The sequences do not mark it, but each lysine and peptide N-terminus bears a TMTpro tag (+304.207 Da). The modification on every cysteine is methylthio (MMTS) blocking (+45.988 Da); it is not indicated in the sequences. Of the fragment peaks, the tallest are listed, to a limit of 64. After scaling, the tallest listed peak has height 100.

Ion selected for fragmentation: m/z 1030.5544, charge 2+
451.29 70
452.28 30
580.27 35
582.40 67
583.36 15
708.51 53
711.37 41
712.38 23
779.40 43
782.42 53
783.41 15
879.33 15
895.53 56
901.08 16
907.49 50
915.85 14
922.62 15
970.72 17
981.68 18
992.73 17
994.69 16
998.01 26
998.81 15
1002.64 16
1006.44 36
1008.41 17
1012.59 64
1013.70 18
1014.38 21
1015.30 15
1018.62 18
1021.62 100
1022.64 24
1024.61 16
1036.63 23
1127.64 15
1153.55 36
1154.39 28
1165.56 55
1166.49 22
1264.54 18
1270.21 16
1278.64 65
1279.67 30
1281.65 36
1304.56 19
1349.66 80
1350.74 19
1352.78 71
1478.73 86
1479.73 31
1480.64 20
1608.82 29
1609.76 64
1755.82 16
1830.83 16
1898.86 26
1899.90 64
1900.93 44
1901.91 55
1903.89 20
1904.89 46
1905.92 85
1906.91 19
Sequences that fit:
1) FQQAQEELAEMK [high, 99%]
Formula: C78[13C]14H148N18[15N]4O28S
Precursor error: +1.8 ppm
Explained intensity: 60%
Bond coverage: 11 of 11
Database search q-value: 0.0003
From protein: Ankycorbin (RAI14, Q9P0K7)
Taxon: Homo sapiens
Order not fixed by the main ion series: none
Matched peaks:
451.29 70 (y1)
452.28 30 (unassigned)
580.27 35 (b2)
582.40 67 (y2)
583.36 15 (y2 isotope)
708.51 53 (b3)
711.37 41 (y3)
712.38 23 (y3 isotope)
779.40 43 (b4)
782.42 53 (y4)
783.41 15 (y4 isotope)
879.33 15 (unassigned)
895.53 56 (y5)
901.08 16 (unassigned)
907.49 50 (b5)
915.85 14 (unassigned)
922.62 15 (unassigned)
970.72 17 (unassigned)
981.68 18 (unassigned)
992.73 17 (unassigned)
994.69 16 (unassigned)
998.01 26 (unassigned)
998.81 15 (unassigned)
1002.64 16 (unassigned)
1006.44 36 (unassigned)
1008.41 17 (unassigned)
1012.59 64 (unassigned)
1013.70 18 (unassigned)
1014.38 21 (unassigned)
1015.30 15 (unassigned)
1018.62 18 (unassigned)
1021.62 100 (parent-H2O++)
1022.64 24 (unassigned)
1024.61 16 (y6)
1036.63 23 (b6)
1127.64 15 (unassigned)
1153.55 36 (y7)
1154.39 28 (y7 isotope)
1165.56 55 (b7)
1166.49 22 (b7 isotope)
1264.54 18 (y8-NH3)
1270.21 16 (unassigned)
1278.64 65 (b8)
1279.67 30 (b8 isotope)
1281.65 36 (y8)
1304.56 19 (unassigned)
1349.66 80 (b9)
1350.74 19 (b9 isotope)
1352.78 71 (y9)
1478.73 86 (b10)
1479.73 31 (b10 isotope)
1480.64 20 (unassigned)
1608.82 29 (y11)
1609.76 64 (b11)
1755.82 16 (unassigned)
1830.83 16 (unassigned)
1898.86 26 (unassigned)
1899.90 64 (unassigned)
1900.93 44 (unassigned)
1901.91 55 (unassigned)
1903.89 20 (unassigned)
1904.89 46 (unassigned)
1905.92 85 (unassigned)
1906.91 19 (unassigned)

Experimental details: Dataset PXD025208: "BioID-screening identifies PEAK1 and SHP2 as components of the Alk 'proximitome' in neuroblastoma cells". Source species: Homo sapiens. Experimental condition: strain: neuroblastoma cell line expressing inducible ALK-BirA*; material: cells; extract: streptavidin pull-down of biotinylated proteins. The protease used was trypsin. The fragmentation method was CID, and the measurements were made on Orbitrap Fusion Lumos. Fragment m/z values are accurate only to about 0.5.